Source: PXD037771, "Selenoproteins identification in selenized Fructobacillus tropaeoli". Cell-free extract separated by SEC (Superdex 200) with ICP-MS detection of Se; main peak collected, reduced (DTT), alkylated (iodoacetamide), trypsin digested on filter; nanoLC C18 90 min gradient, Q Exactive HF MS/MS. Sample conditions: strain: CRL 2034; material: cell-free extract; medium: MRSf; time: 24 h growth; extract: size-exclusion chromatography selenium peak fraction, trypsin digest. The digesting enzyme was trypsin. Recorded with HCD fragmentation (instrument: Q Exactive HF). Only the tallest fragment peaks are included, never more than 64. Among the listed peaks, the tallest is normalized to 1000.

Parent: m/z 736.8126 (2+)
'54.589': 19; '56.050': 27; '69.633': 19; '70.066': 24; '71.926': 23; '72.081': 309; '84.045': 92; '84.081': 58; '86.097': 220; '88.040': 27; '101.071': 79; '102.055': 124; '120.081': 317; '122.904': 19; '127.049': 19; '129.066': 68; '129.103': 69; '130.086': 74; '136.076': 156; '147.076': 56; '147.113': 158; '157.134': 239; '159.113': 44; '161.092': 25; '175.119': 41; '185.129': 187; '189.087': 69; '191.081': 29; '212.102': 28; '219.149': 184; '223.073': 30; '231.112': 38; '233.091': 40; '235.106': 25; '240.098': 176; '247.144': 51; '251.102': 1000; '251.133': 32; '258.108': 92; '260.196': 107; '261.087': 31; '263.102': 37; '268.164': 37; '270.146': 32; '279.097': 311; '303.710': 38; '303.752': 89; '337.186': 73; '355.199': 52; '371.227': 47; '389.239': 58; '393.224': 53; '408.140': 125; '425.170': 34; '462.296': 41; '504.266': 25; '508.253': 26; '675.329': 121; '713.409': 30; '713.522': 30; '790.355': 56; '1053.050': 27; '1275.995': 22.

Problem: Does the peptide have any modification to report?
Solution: No.

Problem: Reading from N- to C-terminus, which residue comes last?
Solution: K (lysine).

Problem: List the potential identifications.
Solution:
1) DYEQFDGNDELK - very high, 99%

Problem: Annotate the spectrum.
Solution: 147.113 (y1); 260.196 (y2); 389.239 (y3); 504.266 (y4); 675.329 (y6); 790.355 (y7); 279.097 (b2); 408.140 (b3); 129.103 (y1-H2O); 130.086 (y1-NH3); 371.227 (y3-H2O); 261.087 (b2-H2O); 88.040 (a1); 251.102 (a2); 235.106 (int FD-CO); 240.098 (int EQ-H2O); 258.108 (int EQ); 263.102 (int FD); 84.045 (immonium E-H2O); 84.081 (immonium K-NH3); 86.097 (immonium L/I); 101.071 (immonium Q); 102.055 (immonium E); 120.081 (immonium F); 136.076 (immonium Y)

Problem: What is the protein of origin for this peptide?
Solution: Deoxyadenosine/deoxycytidine kinase (Dck) (FTRO_0022040, A0A3F3HEP2), residues 146 to 157.

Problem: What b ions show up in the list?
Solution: b2 and b3.

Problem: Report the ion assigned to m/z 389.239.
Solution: Ion: y3. m/z: 389.239. Corresponds to the last 3 residues (ELK), charge 1+.